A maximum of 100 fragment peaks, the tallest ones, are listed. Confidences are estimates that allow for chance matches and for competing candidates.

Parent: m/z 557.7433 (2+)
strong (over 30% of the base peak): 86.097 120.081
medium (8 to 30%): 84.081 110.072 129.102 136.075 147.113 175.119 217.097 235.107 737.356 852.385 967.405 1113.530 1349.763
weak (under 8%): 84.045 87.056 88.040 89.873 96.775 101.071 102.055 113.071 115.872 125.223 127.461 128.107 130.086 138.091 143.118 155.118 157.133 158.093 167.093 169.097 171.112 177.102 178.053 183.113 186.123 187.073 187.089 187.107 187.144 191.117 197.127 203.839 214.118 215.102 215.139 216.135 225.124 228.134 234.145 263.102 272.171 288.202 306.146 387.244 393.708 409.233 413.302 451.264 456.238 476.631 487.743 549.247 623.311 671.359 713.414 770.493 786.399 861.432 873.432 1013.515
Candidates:
1) FDDND[Carbamidomethyl]YLR | 0.90
Chemical formula: C48H67N13O18
Calculated monoisotopic mass: 1113.4727 Da
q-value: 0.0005
Annotated peaks: imm(L/I) = 86.097, imm(N) = 87.056, imm(D) = 88.040, imm(F) = 120.081, imm(Y) = 136.075, y1-NH3 = 158.093, y1 = 175.119, a2 = 235.107, b2 = 263.102, y2 = 288.202, y3 = 451.264, y4 = 623.311, y5 = 737.356, y6 = 852.385, y7 = 967.405

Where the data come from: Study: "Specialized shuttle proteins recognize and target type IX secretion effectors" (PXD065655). The sample was obtained from Flavobacterium johnsoniae. The sample: strain: CJ1827 (streptomycin-resistant derivative of ATCC 17061); material: cell lysate; medium: Casitone Yeast Extract (CYE); extract: anti-GFP co-immunoprecipitation after DSSO cross-linking. The proteins had been digested by trypsin. These spectra were measured on Q Exactive Plus. Charge deconvolution was applied to those fragments whose charge was readable.